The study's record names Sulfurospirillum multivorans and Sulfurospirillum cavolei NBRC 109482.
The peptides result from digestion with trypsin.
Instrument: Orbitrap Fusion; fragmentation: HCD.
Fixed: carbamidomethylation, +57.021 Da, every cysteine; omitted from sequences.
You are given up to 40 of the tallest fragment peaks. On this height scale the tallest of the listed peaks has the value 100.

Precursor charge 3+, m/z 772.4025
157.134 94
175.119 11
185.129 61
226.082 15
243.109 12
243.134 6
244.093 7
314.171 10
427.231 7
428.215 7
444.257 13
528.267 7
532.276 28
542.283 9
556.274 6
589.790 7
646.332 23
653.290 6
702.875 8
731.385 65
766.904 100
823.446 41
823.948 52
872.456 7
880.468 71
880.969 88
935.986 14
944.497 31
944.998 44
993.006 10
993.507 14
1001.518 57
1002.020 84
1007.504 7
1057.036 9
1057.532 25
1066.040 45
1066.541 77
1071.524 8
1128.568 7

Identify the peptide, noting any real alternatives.
ALENQNLAGILDRWNYPATR
Conf.: secure, 99%
Other candidates: none in contention

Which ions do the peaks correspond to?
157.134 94 a2
175.119 11 y1
185.129 61 b2
226.082 15 EN-H2O internal
243.109 12 NQ internal
243.134 6 LE internal
244.093 7 EN internal
314.171 10 b3
427.231 7 y4-NH3
428.215 7 b4
444.257 13 y4
528.267 7 ?
532.276 28 y8^2+
542.283 9 ?
556.274 6 b5
589.790 7 y9^2+
646.332 23 y10^2+
653.290 6 b6-NH3
702.875 8 y11^2+
731.385 65 y12^2+
766.904 100 y13^2+
823.446 41 y14^2+
823.948 52 y14^2+ iso1
872.456 7 ?
880.468 71 y15^2+
880.969 88 y15^2+ iso1
935.986 14 y16-NH3^2+
944.497 31 y16^2+
944.998 44 y16^2+ iso1
993.006 10 y17-NH3^2+
993.507 14 y17-NH3^2+ iso1
1001.518 57 y17^2+
1002.020 84 y17^2+ iso1
1007.504 7 ?
1057.036 9 y18-H2O^2+
1057.532 25 y18-NH3^2+
1066.040 45 y18^2+
1066.541 77 y18^2+ iso1
1071.524 8 ?
1128.568 7 ?

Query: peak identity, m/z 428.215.
You are looking at b4 at m/z 428.215, which corresponds to the first 4 residues (ALEN), charge 1+.

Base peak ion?
m/z 766.904 is y13^2+: the last 13 residues (AGILDRWNYPATR), charge 2+.

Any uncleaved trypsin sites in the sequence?
Uncut after R13; total 1.

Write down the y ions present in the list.
y1, y4, y8, y9, y10, y11, y12, y13, y14, y15, y16, y17 and y18.